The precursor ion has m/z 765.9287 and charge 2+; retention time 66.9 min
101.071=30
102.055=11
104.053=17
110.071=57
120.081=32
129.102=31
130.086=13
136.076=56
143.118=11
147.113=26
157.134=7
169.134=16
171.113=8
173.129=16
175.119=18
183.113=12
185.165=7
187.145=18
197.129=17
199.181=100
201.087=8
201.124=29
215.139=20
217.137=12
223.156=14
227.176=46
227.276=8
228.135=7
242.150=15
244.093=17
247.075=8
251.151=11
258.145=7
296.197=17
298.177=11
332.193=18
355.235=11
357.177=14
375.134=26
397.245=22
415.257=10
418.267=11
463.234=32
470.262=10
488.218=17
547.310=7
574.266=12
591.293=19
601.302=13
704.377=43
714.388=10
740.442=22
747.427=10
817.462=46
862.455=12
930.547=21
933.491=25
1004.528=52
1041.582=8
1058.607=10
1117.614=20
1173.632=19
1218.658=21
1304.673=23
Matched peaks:
147.113  y1
332.193  y3
463.234  y4
591.293  y5
704.377  y6
817.462  y7
930.547  y8
1058.607  y9
1173.632  y10
1304.673  y11
227.176  b2
601.302  b5
714.388  b6
129.102  y1-H2O
130.086  y1-NH3
258.145  y2-NH3
574.266  y5-NH3
1041.582  y9-NH3
199.181  a2
355.235  int QII
357.177  int DQI
375.134  int MDQ
470.262  int DQII
488.218  int IMDQ
101.071  immonium Q
104.053  immonium M
First choice: LIMDQIILQMGQK
Conf.: 0.90
Mods: none | Elemental formula: C67H119N17O19S2 | Calculated mass: 1529.8310 Da | Precursor mass error: +7.8 ppm | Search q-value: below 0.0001 | Precursor neutral mass: 1529.843 Da

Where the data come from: Proteins were digested with trypsin. Which fragmentation method? HCD.